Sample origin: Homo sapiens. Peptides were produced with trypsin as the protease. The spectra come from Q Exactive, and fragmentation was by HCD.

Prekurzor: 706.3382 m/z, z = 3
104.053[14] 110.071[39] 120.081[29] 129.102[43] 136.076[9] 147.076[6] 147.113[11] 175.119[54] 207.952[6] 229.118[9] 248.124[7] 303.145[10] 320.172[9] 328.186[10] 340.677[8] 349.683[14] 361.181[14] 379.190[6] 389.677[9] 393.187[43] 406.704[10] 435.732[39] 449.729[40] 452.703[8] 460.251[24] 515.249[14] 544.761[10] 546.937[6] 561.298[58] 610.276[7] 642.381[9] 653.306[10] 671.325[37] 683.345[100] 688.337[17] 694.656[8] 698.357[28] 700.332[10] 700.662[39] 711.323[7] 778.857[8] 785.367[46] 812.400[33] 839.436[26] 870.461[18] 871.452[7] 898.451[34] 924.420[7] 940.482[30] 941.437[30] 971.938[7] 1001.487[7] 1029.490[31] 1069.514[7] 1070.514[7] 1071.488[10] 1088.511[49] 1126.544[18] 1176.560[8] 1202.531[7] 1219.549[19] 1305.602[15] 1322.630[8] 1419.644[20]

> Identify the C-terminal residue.
Residue: arginine (R).

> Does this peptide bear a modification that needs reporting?
No, none to report.

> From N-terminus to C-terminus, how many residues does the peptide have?
Length: 17 residues.

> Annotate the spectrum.
y1+ +R 175.12 | y3+ +AD 361.18 | y4+ +V 460.25 | y5+ +T 561.30 | y6+ +H 698.36 | y6++ 349.68 | y7+ +N 812.40 | y7++ 406.70 | y8+ +E 941.44 | y9+ +F 1088.51 | y9++ 544.76 | y10+ +M 1219.55 | y10++ 610.28 | b2+ +YR 320.17 | b3++ +H 229.12 | b5+ +VD 671.33 | b6+ +N 785.37 | b6++ 393.19 | b7+ +I 898.45 | b7++ 449.73 | b8+ +M 1029.49 | b8++ 515.25 | b9+ +F 1176.56 | b10+ +E 1305.60 | b10++ 653.31 | b11+ +N 1419.64 | b12++ +H 778.86 | b16++ 971.94 | y6-H2O++ 340.68 | y8-NH3+ 924.42 | y9-NH3+ 1071.49 | y10-NH3+ 1202.53 | b2-NH3+ 303.15 | a7+ 870.46 | precursor-H2O+++ 700.33 | precursor-NH3+++ 700.66 | imm. M 104.05 | imm. H 110.07 | imm. F 120.08 | imm. Y 136.08

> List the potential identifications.
* YRHVDNIMFENHTVADR	99%

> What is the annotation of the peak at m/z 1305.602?
m/z 1305.602 is labelled b10+, which refers to the first 10 residues (YRHVDNIMFE), charge 1+.

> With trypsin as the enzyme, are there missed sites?
1 missed, following R2.

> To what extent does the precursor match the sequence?
Theory gives m/z 706.3376; the error is then +0.9 ppm.